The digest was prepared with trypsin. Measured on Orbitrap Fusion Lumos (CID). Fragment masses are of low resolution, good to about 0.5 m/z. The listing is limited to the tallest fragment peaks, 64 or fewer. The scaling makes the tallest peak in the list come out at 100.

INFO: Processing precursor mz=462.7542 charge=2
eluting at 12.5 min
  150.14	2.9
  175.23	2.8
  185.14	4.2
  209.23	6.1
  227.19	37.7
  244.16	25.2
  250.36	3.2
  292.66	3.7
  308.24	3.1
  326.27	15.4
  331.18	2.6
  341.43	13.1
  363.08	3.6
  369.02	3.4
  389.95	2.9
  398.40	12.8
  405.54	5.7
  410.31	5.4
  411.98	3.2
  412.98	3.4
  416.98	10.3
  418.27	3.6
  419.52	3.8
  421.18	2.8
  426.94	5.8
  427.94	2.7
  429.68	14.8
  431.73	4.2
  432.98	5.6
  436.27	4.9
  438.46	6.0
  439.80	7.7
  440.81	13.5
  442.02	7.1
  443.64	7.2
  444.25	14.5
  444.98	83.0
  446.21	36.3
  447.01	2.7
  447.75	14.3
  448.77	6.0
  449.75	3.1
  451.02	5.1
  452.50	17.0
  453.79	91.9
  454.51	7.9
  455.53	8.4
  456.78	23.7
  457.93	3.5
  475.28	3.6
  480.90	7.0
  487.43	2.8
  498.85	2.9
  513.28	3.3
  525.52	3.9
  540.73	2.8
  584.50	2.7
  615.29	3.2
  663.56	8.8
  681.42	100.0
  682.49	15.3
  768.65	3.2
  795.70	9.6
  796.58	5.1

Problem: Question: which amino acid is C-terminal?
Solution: Residue: arginine (R).

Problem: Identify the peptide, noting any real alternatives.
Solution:
* SRPPPAGSR (0.98)

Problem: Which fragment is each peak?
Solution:
  175.23 y1+
  487.43 y5+
  584.50 y6+
  681.42 y7+
  244.16 b2+
  438.46 b4+
  663.56 b7+
  227.19 b2-NH3+
  341.43 b3+ or y7++
  453.79 p-H2O++
  682.49 y7+ iso1

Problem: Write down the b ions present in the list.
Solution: b2, b4 and b7.

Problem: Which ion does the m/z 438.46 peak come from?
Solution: The peak at m/z 438.46 belongs to b4+, i.e. the first 4 residues (SRPP), charge 1+.

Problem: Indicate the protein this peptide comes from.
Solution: Coiled-coil domain-containing protein 177 (Ccdc177, Q3UHB8), residues 216 to 224.